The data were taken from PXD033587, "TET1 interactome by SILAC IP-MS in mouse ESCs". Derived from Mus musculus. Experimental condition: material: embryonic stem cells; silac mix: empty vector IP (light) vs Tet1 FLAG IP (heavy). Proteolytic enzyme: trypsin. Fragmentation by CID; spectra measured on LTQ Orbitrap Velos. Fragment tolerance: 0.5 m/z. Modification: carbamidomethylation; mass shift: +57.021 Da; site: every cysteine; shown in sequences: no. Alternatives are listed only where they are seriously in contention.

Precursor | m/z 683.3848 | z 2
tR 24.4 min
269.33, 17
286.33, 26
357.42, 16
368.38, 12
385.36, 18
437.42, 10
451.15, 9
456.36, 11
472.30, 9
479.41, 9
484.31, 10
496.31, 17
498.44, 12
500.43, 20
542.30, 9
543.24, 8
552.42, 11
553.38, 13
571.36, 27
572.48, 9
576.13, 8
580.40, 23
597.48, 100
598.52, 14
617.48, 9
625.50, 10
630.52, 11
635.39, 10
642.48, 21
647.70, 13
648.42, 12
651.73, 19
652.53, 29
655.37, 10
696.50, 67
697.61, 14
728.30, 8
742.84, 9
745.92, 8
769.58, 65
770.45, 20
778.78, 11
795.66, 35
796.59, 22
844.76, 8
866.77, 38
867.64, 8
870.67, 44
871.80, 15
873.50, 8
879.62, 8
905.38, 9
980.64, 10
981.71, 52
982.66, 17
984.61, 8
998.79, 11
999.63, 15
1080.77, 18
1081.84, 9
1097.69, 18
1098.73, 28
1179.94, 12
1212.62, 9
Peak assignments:
  269.33 y2 +NK[Label:13C(6)15N(2)]
  368.38 y3 +V
  496.31 y4 +Q
  597.48 y5 +T
  696.50 y6 +V
  795.66 y7 +V
  866.77 y8 +A
  981.71 y9 +D
  1080.77 y10 +V
  1179.94 y11 +V
  286.33 b3 +GEV
  385.36 b4 +V
  500.43 b5 +D
  571.36 b6 +A
  769.58 b8 +VV
  870.67 b9 +T
  998.79 b10 +Q
  1097.69 b11 +V
  479.41 y4-NH3
  553.38 b6-H2O
  652.53 b7-H2O
  980.64 b10-H2O
  357.42 a4
  472.30 a5
  642.48 a7
  572.48 b6 M+1
  598.52 y5 M+1
  697.61 y6 M+1
  770.45 b8 M+1
  796.59 y7 M+1
  867.64 y8 M+1
  871.80 b9 M+1
  982.66 y9 M+1
  1081.84 y10 M+1
Best candidate: GEVVDAVVTQVNK[Label:13C(6)15N(2)]
Est. probability: 0.99
Modifications: a heavy SILAC label on K13
Calculated monoisotopic mass: 1364.7391 Da
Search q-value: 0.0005
Residues the ladder does not order: G1-E2, N12-K13